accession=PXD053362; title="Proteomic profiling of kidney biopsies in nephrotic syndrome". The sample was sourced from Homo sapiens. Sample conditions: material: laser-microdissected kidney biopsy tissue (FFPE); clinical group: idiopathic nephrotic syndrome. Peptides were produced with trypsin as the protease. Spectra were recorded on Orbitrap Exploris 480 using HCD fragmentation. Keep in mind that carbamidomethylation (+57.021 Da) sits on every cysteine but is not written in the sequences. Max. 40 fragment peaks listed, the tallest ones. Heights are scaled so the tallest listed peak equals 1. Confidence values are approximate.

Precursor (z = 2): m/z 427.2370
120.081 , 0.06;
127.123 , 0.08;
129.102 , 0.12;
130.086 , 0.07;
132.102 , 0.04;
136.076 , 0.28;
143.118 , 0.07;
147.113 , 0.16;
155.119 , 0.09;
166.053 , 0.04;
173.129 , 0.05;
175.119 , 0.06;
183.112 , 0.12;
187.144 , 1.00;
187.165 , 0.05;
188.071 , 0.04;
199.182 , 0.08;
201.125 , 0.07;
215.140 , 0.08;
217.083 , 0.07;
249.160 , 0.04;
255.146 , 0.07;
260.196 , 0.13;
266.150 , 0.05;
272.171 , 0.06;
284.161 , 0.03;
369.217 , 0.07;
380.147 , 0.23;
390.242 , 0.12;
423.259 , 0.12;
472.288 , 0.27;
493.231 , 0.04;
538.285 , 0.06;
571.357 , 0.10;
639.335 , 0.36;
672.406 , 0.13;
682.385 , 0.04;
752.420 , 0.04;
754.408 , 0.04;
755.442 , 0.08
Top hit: TLTDYLK
Certainty: 99%
Next best: none found
Elemental formula: C39H64N8O13 | Theoretical neutral mass: 852.4593 Da | Matched intensity: 58% | Cleavages seen: 6 of 6 | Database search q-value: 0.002 | From protein: Dipeptidyl peptidase 4 (DPP4, P27487) | Residues: 44-50 | Organism: Homo sapiens | Peptide ends: one end was not made by the enzyme | Residues whose order the peaks leave open: none
Annotated peaks: 129.102 = y1-18, 130.086 = y1-17, 136.076 = immonium Y, 147.113 = y1, 187.144 = a2, 215.140 = b2, 217.083 = internal TD, 260.196 = y2, 380.147 = internal TDY, 423.259 = y3, 493.231 = internal LTDY, 538.285 = y4, 639.335 = y5, 752.420 = y6